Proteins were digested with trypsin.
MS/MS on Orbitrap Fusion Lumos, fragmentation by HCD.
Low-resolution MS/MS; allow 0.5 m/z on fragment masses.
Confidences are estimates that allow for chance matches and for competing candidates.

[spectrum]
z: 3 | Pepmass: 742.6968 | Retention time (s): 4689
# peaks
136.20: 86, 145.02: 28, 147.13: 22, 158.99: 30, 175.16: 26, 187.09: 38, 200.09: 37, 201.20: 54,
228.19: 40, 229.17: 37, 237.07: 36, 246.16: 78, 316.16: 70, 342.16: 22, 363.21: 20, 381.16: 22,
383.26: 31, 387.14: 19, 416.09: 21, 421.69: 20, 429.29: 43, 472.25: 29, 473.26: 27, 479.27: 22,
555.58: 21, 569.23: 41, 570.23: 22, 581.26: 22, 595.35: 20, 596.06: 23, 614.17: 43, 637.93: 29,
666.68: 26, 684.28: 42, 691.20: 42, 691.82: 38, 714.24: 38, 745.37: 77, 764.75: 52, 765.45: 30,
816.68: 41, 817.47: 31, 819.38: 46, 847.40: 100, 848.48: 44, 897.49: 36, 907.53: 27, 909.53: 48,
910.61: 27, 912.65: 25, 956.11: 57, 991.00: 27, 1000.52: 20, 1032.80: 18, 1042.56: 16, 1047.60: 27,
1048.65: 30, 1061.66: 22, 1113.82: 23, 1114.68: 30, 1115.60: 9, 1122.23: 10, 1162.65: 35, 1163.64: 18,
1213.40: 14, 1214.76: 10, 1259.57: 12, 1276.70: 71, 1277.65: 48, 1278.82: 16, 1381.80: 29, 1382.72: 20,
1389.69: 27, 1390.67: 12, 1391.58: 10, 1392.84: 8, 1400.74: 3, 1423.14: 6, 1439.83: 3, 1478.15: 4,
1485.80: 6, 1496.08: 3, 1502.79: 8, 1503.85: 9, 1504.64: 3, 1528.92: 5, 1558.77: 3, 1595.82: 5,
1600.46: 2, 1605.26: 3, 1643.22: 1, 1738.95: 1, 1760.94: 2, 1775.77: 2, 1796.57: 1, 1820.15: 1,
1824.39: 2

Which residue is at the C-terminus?
The residue is lysine (K).

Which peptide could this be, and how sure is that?
#1 SGTYSVELINDSLYDWHVK (very high)

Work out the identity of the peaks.
m/z 136.20: immonium Y
m/z 145.02: b2
m/z 147.13: y1
m/z 158.99: immonium W
m/z 228.19: y2-H2O
m/z 246.16: y2 or b3
m/z 381.16: a4
m/z 383.26: y3
m/z 569.23: y4
m/z 595.35: b6
m/z 684.28: y5
m/z 816.68: y13++
m/z 819.38: b8-H2O
m/z 847.40: y6
m/z 848.48: y6 13C
m/z 909.53: y15++
m/z 991.00: y16++ or b17++
m/z 1047.60: y8
m/z 1162.65: y9
m/z 1163.64: y9 13C
m/z 1259.57: y10-NH3
m/z 1276.70: y10
m/z 1277.65: y10 13C
m/z 1389.69: y11
m/z 1390.67: y11 13C
m/z 1485.80: y12-NH3
m/z 1502.79: y12
m/z 1503.85: y12 13C

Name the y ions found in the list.
y1, y3, y4, y5, y6, y8, y9, y10, y11, y12, y13 and y15.

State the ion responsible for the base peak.
It is y6 at m/z 847.40: the last 6 residues (YDWHVK), charge 1+.